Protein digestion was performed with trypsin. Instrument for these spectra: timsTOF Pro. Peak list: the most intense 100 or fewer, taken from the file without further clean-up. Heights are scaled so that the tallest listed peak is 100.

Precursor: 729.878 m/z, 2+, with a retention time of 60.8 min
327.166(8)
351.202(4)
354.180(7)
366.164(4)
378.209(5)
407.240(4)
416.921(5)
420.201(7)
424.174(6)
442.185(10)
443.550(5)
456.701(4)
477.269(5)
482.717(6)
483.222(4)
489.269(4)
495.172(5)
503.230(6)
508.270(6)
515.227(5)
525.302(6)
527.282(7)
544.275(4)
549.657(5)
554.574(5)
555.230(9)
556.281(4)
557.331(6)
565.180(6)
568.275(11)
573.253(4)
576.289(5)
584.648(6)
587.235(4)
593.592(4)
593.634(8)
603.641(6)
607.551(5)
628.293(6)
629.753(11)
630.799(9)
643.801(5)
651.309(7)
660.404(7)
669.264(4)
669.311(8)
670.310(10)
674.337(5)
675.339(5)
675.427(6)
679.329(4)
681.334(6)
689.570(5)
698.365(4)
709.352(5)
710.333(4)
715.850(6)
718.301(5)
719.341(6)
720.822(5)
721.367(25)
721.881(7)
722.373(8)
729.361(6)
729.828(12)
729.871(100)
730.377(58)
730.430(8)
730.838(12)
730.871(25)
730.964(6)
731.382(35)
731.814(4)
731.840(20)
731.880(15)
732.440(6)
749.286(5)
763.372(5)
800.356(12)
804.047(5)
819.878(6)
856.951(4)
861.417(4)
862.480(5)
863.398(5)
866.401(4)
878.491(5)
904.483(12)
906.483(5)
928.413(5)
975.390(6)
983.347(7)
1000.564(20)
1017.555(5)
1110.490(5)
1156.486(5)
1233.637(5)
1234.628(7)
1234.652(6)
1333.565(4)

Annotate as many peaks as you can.
parent-NH3++ 721.37
y9-NH3+ 1000.56
y8+ 904.48
b7+ 800.36
b4+ 442.19
b6+ 669.31
b3+ 327.17
b6-H2O+ 651.31
b4-H2O+ 424.17
y11+ 1233.64
y9+ 1017.56

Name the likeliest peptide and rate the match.
PQTDLNMVTQLAK
Reliability: 0.99

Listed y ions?
y8, y9 and y11.

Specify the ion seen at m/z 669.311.
The ion at m/z 669.311 is b6+, corresponding to the first 6 residues (PQTDLN), charge 1+.